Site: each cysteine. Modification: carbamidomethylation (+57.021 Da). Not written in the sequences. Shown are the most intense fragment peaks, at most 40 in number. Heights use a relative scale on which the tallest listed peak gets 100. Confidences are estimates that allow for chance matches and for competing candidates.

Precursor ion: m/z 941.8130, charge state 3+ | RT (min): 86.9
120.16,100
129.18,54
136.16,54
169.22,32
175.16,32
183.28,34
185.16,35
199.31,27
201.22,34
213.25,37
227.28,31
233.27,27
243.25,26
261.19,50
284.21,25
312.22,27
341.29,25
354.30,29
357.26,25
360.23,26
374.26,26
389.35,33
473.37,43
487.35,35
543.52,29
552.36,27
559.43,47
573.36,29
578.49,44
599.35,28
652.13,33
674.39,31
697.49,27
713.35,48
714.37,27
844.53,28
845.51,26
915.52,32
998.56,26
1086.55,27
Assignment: FPDPAANPYLCFAALLM(ox)AGLDGIKNK
Chance of being right: 90%
Precursor mass error: +1.3 ppm | Bond coverage: 11 of 25 | Organism: Escherichia coli | Neutral mass: 2822.417 Da
Assignments: immonium F = 120.16, y1-H2O+ = 129.18, immonium Y = 136.16, y2-H2O+ = 243.25, y2+ = 261.19, b7++ = 357.26, b3+ = 360.23, y3+ = 389.35, y5+ = 559.43, b6+ = 599.35, y6+ = 674.39, b12++ = 697.49, b7+ = 713.35, b7+ isotope = 714.37, y8+ = 844.53, y9+ = 915.52, y18-H2O++ = 998.56, b10+ = 1086.55

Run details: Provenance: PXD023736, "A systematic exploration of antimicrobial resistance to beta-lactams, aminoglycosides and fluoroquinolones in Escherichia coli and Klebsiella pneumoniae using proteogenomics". The biological source of the sample is Escherichia coli. The enzyme used for digestion was trypsin. MS instrument: Orbitrap Fusion Lumos | fragmentation: HCD. MS2 resolution: low (0.5 m/z tolerance).